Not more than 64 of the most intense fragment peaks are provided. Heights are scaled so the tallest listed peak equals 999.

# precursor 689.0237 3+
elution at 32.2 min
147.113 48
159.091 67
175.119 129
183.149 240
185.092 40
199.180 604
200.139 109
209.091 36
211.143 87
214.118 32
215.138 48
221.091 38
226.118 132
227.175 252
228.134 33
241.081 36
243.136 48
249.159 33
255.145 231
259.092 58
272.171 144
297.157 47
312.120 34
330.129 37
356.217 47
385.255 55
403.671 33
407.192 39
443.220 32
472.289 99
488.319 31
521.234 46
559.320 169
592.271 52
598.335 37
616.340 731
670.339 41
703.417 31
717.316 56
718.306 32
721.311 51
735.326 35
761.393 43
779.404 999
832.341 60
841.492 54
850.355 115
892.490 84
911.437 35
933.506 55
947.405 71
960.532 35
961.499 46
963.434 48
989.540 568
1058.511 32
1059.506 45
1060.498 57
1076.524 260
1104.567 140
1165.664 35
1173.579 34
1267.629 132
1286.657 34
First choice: LLEEANKYDPIYGSSLPR
ID confidence: 99%
Competing matches: none in contention
Modified residues: none
Calculated mass: 2064.0528 Da
Precursor mass error: -1.7 ppm
Bond coverage: 14 of 17
Protein: Histone-lysine N-methyltransferase, H3 lysine-79 specific (DOT1, Q04089)
Residues: 61-78
Species: Saccharomyces cerevisiae
Specificity: one end was not made by the enzyme
Residues whose order the peaks leave open: E4-N6
Fragment ions: 175.119 (y1), 183.149 (internal PI-28), 199.180 (a2), 211.143 (internal PI), 215.138 (internal LE-28), 221.091 (internal YG), 227.175 (b2), 228.134 (y4-17(2+)), 241.081 (internal EE-18), 243.136 (internal LE), 255.145 (y2-17), 259.092 (internal EE), 272.171 (y2), 312.120 (internal EEA-18), 330.129 (internal EEA), 356.217 (b3), 385.255 (y3), 407.192 (internal KYD), 472.289 (y4), 521.234 (internal NKYD), 559.320 (y5), 598.335 (y6-18), 616.340 (y6), 670.339 (b6), 761.393 (y7-18), 779.404 (y7), 892.490 (y8), 911.437 (y16-17(2+)), 933.506 (a8), 961.499 (b8), 989.540 (y9), 1058.511 (b9-18), 1059.506 (b9-17), 1076.524 (b9), 1104.567 (y10), 1173.579 (b10), 1267.629 (y11), 1286.657 (b11)

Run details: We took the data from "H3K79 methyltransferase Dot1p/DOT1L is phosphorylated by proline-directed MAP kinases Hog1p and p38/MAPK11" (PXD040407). Sample origin: Saccharomyces cerevisiae. Digestion of the proteins employed trypsin. Instrument used: Q Exactive HF.